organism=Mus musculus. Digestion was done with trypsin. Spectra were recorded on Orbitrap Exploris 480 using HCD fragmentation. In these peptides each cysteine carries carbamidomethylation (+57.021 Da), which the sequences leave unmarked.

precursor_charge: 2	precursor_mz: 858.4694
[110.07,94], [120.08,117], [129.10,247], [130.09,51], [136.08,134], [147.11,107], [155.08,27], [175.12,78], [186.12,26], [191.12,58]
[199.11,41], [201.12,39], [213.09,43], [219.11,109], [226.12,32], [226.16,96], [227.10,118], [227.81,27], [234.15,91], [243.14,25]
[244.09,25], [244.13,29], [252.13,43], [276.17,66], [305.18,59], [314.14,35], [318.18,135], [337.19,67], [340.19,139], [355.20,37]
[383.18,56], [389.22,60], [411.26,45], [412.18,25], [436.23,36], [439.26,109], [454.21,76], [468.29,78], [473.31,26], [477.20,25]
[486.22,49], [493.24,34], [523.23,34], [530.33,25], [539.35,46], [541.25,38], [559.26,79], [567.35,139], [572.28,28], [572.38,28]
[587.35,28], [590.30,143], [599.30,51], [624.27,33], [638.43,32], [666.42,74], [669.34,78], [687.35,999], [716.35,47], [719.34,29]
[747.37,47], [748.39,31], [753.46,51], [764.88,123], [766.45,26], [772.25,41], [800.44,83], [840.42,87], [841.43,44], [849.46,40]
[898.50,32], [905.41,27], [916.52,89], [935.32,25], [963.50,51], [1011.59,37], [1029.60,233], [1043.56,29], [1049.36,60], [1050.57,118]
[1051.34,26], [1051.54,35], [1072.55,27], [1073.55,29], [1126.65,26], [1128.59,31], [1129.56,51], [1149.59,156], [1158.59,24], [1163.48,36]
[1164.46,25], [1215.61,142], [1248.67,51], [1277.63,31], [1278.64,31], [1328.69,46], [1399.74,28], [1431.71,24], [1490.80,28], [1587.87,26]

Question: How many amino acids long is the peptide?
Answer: The peptide is 16 residues long.

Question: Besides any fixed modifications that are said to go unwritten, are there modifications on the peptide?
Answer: No reportable modification.

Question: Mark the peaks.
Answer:
| m/z | ion |
|---|---|
| 147.11 | y1 |
| 234.15 | y2 |
| 305.18 | y3 |
| 436.23 | y4 |
| 493.24 | y5 |
| 590.30 | y6 |
| 687.35 | y7 |
| 800.44 | y8 |
| 963.50 | y9 |
| 1149.59 | y11 |
| 1248.67 | y12 |
| 1490.80 | y14 |
| 1587.87 | y15 |
| 226.16 | b2 |
| 355.20 | b3 |
| 468.29 | b4 |
| 567.35 | b5 |
| 666.42 | b6 |
| 753.46 | b7 |
| 916.52 | b8 |
| 1029.60 | b9 |
| 1126.65 | b10 |
| 129.10 | y1-H2O |
| 130.09 | y1-NH3 |
| 572.28 | y6-H2O |
| 669.34 | y7-H2O |
| 337.19 | b3-H2O |
| 898.50 | b8-H2O |
| 1011.59 | b9-H2O |
| 539.35 | a5 |
| 638.43 | a6 |
| 849.46 | prec-H2O++ |
| 155.08 | internal PG |
| 199.11 | internal PE-CO |
| 227.10 | internal PE |
| 243.14 | internal EL |
| 252.13 | internal PPG |
| 340.19 | internal PEL |
| 383.18 | internal PPGM |
| 439.26 | internal PELV |
| 454.21 | internal PPGMA |
| 541.25 | internal PPGMAS |
| 136.08 | imm(Y) |

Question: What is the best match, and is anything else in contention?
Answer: KPELVVSYLPPGMASK
Assignment confidence: 99%
Alternative assignments: none found

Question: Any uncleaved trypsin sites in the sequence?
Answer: Count: 0.

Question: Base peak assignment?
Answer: The identity of the m/z 687.35 peak is y7: the last 7 residues (PPGMASK), charge 1+.

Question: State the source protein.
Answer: General transcription factor II-I (Gtf2i, Q9ESZ8), residues 645 to 660.

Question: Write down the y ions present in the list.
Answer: y1, y2, y3, y4, y5, y6, y7, y8, y9, y11, y12, y14 and y15.